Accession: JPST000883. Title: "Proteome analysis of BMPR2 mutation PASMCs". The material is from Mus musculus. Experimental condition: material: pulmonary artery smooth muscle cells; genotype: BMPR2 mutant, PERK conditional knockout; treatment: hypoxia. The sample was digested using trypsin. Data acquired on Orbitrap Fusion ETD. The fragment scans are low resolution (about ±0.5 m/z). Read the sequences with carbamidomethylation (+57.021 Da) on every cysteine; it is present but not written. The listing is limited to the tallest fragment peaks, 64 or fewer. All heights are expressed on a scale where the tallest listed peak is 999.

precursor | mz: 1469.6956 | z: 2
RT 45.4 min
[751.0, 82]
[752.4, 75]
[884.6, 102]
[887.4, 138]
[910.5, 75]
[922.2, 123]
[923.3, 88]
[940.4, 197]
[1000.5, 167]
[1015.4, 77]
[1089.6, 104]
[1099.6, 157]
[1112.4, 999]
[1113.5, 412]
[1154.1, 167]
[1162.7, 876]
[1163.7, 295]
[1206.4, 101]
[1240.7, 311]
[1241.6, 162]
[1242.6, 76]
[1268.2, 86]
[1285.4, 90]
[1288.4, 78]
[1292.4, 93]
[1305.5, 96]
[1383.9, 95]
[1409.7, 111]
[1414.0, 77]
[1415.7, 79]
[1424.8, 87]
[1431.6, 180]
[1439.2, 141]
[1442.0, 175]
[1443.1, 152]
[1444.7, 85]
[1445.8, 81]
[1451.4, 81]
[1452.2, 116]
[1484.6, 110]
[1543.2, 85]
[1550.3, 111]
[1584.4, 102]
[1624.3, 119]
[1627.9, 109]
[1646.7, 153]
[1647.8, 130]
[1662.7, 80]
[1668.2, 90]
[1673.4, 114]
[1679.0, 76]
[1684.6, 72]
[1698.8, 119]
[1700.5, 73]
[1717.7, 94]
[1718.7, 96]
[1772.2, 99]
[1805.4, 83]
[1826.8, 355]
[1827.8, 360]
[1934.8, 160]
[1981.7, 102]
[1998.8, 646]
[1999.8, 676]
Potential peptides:
1. LSLEGDHSTPPSAYGSVKPYTNFDAER (confidence 90%)
Modifications: none; Calculated monoisotopic mass: 2937.3781 Da; Precursor error: -0.5 ppm; Backbone bonds with an ion: 8 of 26; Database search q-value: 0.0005; Residues whose order the peaks leave open: L1-D6, S8-T9, P10-S12, Y14-V17, Y20-R27
Fragment assignments:
| m/z | ion |
|---|---|
| 752.4 | b7+ |
| 940.4 | b9+ |
| 1015.4 | y8+ |
| 1112.4 | y9+ |
| 1113.5 | y9+ M+1 |
| 1162.7 | y21++ |
| 1240.7 | y10+ |
| 1241.6 | y10+ M+1 |
| 1409.7 | y12-NH3+ |
| 1484.6 | a15+ |
| 1646.7 | y14+ |
| 1647.8 | y14+ M+1 |
| 1698.8 | b17+ |
| 1717.7 | y15+ |
| 1718.7 | y15+ M+1 |
| 1826.8 | b18+ |
| 1827.8 | b18+ M+1 |
| 1998.8 | y18+ |
| 1999.8 | y18+ M+1 |